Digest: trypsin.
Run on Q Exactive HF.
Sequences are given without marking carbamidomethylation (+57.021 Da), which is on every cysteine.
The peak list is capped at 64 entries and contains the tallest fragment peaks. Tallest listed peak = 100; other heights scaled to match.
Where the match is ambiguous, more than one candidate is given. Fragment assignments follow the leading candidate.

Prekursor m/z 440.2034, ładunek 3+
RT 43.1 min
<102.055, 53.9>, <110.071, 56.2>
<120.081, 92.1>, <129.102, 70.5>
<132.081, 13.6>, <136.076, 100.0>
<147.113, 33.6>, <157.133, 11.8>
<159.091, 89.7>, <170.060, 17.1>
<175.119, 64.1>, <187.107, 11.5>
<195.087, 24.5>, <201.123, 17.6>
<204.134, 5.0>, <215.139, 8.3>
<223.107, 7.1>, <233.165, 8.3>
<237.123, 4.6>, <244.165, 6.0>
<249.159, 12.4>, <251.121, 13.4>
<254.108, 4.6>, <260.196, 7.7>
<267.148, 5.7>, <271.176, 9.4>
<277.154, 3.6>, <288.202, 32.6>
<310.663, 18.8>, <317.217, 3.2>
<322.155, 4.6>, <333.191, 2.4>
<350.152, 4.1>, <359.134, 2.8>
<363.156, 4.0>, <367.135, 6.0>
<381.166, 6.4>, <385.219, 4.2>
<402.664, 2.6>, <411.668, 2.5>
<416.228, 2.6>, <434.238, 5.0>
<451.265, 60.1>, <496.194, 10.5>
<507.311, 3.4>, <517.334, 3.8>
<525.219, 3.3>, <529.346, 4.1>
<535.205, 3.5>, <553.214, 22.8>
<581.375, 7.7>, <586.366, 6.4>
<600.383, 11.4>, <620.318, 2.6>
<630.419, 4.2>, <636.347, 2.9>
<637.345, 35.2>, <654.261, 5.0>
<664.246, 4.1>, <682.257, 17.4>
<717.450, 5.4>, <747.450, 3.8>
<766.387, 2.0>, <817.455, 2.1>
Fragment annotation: 175.119 -> y1 +R, 288.202 -> y2 +L, 451.265 -> y3 +Y, 637.345 -> y4 +W, 766.387 -> y5 +E, 195.087 -> b2 +HG, 381.166 -> b3 +W, 496.194 -> b4 +D, 553.214 -> b5 +G, 682.257 -> b6 +E, 271.176 -> y2-NH3, 434.238 -> y3-NH3, 620.318 -> y4-NH3, 310.663 -> y4-NH3++, 363.156 -> b3-H2O, 535.205 -> b5-H2O, 664.246 -> b6-H2O, 525.219 -> a5, 654.261 -> a6, 249.159 -> YL-CO internal, 277.154 -> YL internal, 322.155 -> WY-CO internal, 350.152 -> WY internal, 359.134 -> GWD internal, 102.055 -> imm E, 110.071 -> imm H, 136.076 -> imm Y, 159.091 -> imm W
Likeliest peptide: HGWDGEWYLR (confidence 0.99)
Modifications: none | Theoretical neutral mass: 1317.5891 Da | Error: -0.5 ppm | Cleavages seen: 8 of 9 | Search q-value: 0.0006 | Measured neutral mass: 1317.588 Da